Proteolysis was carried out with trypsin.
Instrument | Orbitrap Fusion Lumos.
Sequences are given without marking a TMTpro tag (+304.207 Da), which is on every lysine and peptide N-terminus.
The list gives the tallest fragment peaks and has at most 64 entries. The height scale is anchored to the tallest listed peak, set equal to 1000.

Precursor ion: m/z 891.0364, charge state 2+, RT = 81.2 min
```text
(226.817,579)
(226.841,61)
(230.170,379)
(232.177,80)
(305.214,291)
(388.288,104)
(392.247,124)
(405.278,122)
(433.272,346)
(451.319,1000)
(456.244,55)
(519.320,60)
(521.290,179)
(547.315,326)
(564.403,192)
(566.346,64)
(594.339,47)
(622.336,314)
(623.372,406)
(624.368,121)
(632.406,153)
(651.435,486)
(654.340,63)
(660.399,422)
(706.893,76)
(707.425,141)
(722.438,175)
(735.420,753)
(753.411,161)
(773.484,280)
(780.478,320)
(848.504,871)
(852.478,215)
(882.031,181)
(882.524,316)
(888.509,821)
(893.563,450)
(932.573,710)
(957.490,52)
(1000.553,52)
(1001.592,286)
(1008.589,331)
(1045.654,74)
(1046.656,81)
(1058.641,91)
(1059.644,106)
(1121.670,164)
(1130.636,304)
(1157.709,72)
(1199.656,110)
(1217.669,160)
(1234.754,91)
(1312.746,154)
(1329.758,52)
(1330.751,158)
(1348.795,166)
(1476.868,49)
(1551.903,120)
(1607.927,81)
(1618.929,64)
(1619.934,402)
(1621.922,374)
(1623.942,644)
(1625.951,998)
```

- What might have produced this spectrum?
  {"QNLLDIESLK": 0.99}

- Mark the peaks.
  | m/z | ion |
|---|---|
| 305.214 | intact tag |
| 405.278 | a1 |
| 433.272 | b1 |
| 451.319 | y1 |
| 456.244 | internal-NLLD |
| 519.320 | a2 |
| 547.315 | b2 |
| 564.403 | y2 |
| 632.406 | a3 |
| 651.435 | y3 |
| 660.399 | b3 |
| 773.484 | b4 |
| 780.478 | y4 |
| 882.031 | parent-H2O++ |
| 882.524 | parent-NH3++ |
| 888.509 | b5 |
| 893.563 | y5 |
| 1001.592 | b6 |
| 1008.589 | y6 |
| 1121.670 | y7 |
| 1130.636 | b7 |
| 1199.656 | b8-H2O |
| 1217.669 | b8 |
| 1234.754 | y8 |
| 1312.746 | b9-H2O |
| 1330.751 | b9 |
| 1348.795 | y9 |
Likely co-fragmented peptide: SETLLPLVGDK/2 at m/z 890.54, with b2 521.290, y2 566.346, b3 622.336, y4 722.438, b4 735.420, b5 848.504, y6 932.573, y7 1045.654, b7 1058.641, b8 1157.709, b10 1329.758